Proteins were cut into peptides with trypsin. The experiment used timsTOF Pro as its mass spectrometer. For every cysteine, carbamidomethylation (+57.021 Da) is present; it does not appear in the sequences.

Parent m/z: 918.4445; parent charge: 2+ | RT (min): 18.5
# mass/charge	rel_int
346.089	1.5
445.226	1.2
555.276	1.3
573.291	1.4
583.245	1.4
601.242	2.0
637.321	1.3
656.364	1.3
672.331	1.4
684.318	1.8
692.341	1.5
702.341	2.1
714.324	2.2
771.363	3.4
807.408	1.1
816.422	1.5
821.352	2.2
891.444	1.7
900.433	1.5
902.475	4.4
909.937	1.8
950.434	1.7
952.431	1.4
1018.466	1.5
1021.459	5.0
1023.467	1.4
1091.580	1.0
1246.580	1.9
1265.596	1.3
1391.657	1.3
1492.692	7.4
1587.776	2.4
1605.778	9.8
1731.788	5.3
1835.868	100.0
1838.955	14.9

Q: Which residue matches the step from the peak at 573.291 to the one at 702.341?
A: The two peaks differ by 129.050; this matches glutamate (E), residue mass 129.043.

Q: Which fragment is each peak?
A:
445.226	b4
555.276	b6-H2O
573.291	b6
684.318	b7-H2O
692.341	y5
702.341	b7
909.937	parent-NH3++
950.434	y7
1021.459	y8
1246.580	y10-NH3
1391.657	y12
1492.692	y13
1587.776	y14-H2O
1605.778	y14
1835.868	parent

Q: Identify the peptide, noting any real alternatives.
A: {"TEITGAEIAEEMEKER": "very strong, 99%"}

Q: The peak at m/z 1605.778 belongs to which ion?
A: At m/z 1605.778: y14, corresponding to the last 14 residues (ITGAEIAEEMEKER), charge 1+.